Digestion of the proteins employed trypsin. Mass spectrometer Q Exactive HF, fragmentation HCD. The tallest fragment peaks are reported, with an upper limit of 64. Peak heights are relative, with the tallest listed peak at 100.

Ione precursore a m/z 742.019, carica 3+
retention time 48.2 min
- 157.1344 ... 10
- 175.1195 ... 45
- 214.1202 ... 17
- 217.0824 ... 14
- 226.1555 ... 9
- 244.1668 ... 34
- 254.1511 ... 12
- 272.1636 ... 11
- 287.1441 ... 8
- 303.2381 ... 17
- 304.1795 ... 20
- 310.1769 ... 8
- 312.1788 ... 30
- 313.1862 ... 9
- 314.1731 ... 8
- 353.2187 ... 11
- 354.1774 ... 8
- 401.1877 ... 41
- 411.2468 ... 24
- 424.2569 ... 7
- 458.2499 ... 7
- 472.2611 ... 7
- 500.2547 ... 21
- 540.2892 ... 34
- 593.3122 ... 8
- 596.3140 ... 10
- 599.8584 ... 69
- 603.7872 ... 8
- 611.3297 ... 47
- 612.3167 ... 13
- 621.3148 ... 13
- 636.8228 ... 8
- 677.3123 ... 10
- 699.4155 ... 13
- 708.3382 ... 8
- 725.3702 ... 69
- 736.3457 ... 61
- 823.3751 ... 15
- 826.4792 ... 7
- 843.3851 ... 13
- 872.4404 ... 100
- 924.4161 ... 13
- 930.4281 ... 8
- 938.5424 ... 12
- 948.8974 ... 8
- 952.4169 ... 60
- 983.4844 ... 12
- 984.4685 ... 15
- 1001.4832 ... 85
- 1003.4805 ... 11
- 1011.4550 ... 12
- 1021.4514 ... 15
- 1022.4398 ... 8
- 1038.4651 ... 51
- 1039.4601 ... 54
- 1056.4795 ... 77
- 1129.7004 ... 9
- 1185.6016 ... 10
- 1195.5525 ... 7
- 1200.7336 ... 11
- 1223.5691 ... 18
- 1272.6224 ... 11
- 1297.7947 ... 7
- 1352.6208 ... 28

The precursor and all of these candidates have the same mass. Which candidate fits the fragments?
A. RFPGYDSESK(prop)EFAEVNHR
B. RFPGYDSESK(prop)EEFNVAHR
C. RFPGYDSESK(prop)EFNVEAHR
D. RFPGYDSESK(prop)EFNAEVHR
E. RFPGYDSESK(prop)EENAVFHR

Final answer: D, RFPGYDSESK(prop)EFNAEVHR.

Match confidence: very likely, 90%
Peak labels: 872.44 = y7, 1001.48 = y8, 725.37 = y6, 736.35 = b6, 952.42 = b8, 1039.46 = b9, 611.33 = y5, 175.12 = y1, 244.17 = int SK(prop)-CO, 540.29 = y4, 312.18 = y2, 1352.62 = b11, 411.25 = y3, 304.18 = b2, 1223.57 = b10, 984.47 = y8-NH3, 823.38 = b7, 1021.45 = b9-H2O, 217.08 = int SE, 621.31 = b5, 983.48 = y8-H2O, 1011.46 = a9, 254.15 = int SK(prop)-H2O, 1272.62 = y10, 272.16 = int SK(prop), 1185.60 = y9, 708.34 = y6-NH3, 593.31 = y9²⁺, 636.82 = y10²⁺, 314.17 = int K(prop)E, 1022.44 = b9-NH3, 354.18 = y6-H2O²⁺, 458.25 = b4